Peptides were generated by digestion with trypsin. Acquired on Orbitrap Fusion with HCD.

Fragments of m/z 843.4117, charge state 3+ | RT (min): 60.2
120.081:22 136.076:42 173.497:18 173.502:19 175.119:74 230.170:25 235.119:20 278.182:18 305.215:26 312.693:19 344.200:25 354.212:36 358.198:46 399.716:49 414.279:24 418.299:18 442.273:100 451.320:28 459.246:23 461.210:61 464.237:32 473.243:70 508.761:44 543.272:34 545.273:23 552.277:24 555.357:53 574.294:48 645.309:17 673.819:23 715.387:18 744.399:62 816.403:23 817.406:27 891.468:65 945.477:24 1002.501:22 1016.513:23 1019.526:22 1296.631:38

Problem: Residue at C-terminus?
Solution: R = arginine.

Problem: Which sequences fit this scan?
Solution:
1) (tmtpro)-HLC(cam)TEASEGGYQFGIIGNDR (firm)

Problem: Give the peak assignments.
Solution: 175.12 y1, 461.21 y4, 574.29 y5, 744.40 y7, 891.47 y8, 1019.53 y9, 1296.63 y12, 442.27 b1, 555.36 b2, 278.18 b2^2, 715.39 b3, 358.20 b3^2, 945.48 b5, 473.24 b5^2, 1016.51 b6, 508.76 b6^2, 552.28 b7^2, 645.31 b9^2, 673.82 b10^2, 1002.50 y9-NH3, 399.72 b4-H2O^2, 464.24 b5-H2O^2, 543.27 b7-H2O^2, 414.28 a1, 120.08 imm. F, 136.08 imm. Y, 305.22 whole tag

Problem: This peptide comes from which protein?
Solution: Tankyrase 1 binding protein 1 (Tnks1bp1, D3ZF26), residues 1099 to 1118.

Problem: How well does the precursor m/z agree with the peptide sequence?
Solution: The calculated m/z equals 843.4102; accordingly, the error equals +1.8 ppm.

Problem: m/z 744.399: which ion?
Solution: m/z 744.399, ion y7, the last 7 residues (GIIGNDR), charge 1+.

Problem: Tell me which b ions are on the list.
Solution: b1, b2, b3, b5, b6, b7, b9 and b10.